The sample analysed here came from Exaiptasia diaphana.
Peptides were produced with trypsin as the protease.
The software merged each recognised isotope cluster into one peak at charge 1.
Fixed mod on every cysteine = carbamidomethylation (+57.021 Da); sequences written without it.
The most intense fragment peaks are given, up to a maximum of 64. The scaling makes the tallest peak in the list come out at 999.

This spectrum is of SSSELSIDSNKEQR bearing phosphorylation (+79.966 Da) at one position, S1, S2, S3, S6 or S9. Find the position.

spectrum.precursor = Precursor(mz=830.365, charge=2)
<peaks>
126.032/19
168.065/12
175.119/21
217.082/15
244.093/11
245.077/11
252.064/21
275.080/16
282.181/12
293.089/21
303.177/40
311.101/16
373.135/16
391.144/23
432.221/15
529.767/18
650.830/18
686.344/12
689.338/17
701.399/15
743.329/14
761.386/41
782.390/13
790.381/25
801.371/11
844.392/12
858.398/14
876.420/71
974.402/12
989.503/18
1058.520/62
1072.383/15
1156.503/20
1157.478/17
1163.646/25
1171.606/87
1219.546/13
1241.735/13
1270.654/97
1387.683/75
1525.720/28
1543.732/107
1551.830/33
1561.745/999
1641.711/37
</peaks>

So it is S6: SSSELS(+79.97)IDSNKEQR. With the modification on S6 there is a fit to b4 at 391.144 and y9 at 1156.503; with it on S3 there is not. There is a fit between y6 at 761.386, y7 at 876.420 and y8 at 989.503 and S6, and none between y6 at 761.386, y7 at 876.420 and y8 at 989.503 and S9. Take b4 at 391.144, y12^2 at 743.329 and y9 at 1156.503: this evidence fits S6 and not S2.

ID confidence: 0.99
Peaks accounted for:
1171.606 y10-98
1387.683 y12-98
876.420 y7
1058.520 y9-98
761.386 y6
303.177 y2
391.144 b4
175.119 y1
1156.503 y9
650.830 y11-98^2
989.503 y8
529.767 y9-98^2
373.135 b4-18
432.221 y3
743.329 y12^2
858.398 y7-18
686.344 b7-98
801.371 b8-98
244.093 b3-18